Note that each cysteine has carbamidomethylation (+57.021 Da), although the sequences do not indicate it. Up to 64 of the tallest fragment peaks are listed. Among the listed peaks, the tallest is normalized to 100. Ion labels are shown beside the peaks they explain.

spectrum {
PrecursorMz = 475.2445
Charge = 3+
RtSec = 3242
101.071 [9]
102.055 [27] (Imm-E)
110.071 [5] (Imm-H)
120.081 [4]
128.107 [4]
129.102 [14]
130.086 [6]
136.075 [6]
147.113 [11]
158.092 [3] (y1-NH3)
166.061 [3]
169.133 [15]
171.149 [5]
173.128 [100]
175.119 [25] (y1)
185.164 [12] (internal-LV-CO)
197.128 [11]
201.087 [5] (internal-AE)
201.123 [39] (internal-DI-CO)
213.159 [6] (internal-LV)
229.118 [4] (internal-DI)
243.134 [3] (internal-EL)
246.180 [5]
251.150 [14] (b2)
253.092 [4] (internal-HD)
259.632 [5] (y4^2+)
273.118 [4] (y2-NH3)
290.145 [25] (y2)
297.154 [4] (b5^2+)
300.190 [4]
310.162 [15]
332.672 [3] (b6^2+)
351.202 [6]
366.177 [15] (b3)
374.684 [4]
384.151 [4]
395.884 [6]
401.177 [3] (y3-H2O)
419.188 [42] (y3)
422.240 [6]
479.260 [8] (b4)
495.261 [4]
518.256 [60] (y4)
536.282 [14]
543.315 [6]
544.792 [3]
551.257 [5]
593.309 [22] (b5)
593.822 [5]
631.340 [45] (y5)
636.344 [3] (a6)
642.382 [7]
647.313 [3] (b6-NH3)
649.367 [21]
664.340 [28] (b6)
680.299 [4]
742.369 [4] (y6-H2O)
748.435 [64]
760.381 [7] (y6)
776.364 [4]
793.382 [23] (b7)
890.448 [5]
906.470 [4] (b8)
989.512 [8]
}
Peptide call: LHDINAELVEDR (confident)
Chemical formula: C60H98N18O22; Calculated monoisotopic mass: 1422.7103 Da; Share of listed intensity explained: 54%; Protein: Beta-adaptin-like protein (AXG93_1200s1350, A0A176WKW5); Species: Marchantia polymorpha; Order taken from the database: L1-H2

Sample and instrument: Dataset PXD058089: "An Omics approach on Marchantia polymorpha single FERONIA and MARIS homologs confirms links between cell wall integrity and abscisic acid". The sample was prepared from Marchantia polymorpha. Sample conditions: run type: fraction series; material: thallus with rhizoids; pooled conditions: Tak-1, Tak-2, Mpfer-1, Mpmri-1; extract: strong cation exchange fractionation; fraction: SCX fraction 7. Digested with trypsin. The measurements used Q Exactive Plus as the mass spectrometer and HCD for fragmentation.